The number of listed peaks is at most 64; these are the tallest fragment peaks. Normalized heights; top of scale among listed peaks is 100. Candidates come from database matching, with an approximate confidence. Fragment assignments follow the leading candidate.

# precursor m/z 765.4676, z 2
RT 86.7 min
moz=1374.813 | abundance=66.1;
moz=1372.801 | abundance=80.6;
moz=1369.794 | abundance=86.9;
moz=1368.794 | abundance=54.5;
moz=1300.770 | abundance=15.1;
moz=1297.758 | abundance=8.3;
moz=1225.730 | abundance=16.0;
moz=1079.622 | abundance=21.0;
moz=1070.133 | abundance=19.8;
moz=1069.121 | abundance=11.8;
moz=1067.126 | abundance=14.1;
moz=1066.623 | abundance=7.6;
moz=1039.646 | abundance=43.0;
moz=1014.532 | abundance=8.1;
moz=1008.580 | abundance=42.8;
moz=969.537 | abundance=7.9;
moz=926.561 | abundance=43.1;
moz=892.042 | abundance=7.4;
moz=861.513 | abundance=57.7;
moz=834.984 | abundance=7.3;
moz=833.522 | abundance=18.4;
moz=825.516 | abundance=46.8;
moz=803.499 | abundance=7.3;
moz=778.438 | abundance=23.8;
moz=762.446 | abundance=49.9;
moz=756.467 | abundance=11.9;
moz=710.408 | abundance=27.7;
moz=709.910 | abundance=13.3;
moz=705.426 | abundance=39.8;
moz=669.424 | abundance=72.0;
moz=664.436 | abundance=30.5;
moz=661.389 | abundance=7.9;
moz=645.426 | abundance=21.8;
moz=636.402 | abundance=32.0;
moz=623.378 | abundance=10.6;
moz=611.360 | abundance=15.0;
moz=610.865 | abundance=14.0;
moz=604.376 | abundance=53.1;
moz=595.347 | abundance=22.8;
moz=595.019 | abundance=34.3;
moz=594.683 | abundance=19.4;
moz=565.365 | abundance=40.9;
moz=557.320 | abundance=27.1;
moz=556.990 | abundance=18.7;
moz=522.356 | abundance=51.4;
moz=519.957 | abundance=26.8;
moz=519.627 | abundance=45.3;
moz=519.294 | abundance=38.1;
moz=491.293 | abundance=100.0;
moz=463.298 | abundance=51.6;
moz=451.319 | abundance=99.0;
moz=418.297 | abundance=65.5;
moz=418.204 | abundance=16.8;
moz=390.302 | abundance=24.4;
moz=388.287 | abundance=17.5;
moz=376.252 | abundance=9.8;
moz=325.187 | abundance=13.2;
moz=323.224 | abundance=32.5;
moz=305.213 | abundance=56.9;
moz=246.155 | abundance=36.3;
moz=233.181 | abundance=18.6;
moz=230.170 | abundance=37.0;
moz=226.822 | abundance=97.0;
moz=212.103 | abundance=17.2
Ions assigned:
* 451.319 = y1
* 522.356 = y2
* 669.424 = y3
* 825.516 = y5
* 926.561 = y6
* 1039.646 = y7
* 491.293 = b1
* 604.376 = b2
* 705.426 = b3
* 762.446 = b4
* 861.513 = b5
* 1008.580 = b6
* 1079.622 = b7
* 463.298 = a1
* 833.522 = a5
* 756.467 = precursor-H2O 2+
* 305.213 = intact tag
ID: [TMTpro]-WLTGVFAK[TMTpro] [0.99]
Error: -3.7 ppm
Matched intensity: 40%
Bonds covered: 7 of 7
Protein match: Lipid-A-disaccharide synthase (lpxB, Q6MMX5)
Location: 295-302
Residues the ladder does not order: none

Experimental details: Sample source (organism): Bdellovibrio bacteriovorus HD100. Sample details: strain: HD100 and K-12 MG1655; material: cell pellet; genotype: wild type; medium: Ca/HEPES buffer. Proteins were digested with trypsin. Data acquired on Orbitrap Fusion Lumos.